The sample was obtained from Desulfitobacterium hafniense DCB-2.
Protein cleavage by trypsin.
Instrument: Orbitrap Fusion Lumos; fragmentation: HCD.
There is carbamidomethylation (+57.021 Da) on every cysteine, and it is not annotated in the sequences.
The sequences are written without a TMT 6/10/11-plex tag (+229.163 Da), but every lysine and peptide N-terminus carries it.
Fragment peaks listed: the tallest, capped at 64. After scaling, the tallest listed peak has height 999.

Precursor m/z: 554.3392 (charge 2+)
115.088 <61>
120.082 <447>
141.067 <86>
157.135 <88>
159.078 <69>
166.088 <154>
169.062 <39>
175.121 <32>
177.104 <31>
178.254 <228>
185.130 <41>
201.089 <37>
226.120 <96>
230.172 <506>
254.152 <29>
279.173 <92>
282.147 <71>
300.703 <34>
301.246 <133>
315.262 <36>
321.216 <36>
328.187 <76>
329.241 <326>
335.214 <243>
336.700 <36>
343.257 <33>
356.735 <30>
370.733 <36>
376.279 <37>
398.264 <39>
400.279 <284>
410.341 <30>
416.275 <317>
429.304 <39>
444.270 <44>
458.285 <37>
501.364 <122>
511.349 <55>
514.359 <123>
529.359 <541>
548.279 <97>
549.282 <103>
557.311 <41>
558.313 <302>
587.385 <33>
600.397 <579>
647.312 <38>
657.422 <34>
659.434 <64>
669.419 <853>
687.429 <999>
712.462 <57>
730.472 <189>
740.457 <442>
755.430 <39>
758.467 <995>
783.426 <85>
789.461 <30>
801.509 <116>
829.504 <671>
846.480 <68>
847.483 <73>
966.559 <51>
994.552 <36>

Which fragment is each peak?
166.088: y(1) +F | 279.173: y(2) +I | 329.241: b(1) +V | 416.275: b(2) +S | 529.359: b(3) +I | 600.397: b(4) +A | 687.429: b(5) +S | 758.467: b(6) +A | 829.504: b(7) +A | 398.264: b(2)-H2O | 511.349: b(3)-H2O | 669.419: b(5)-H2O | 740.457: b(6)-H2O | 301.246: a(1) | 501.364: a(3) | 659.434: a(5) | 730.472: a(6) | 801.509: a(7) | 141.067: int AS-H2O | 157.135: int IA-CO | 159.078: int AS | 185.130: int IA | 120.082: imm. F | 230.172: whole tag

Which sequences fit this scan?
VSIASAAIF - near certain

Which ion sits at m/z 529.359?
mz=529.359; ion=b(3); description=the first 3 residues (VSI), charge 1+

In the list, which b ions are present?
b1, b2, b3, b4, b5, b6 and b7.

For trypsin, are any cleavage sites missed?
No site was missed.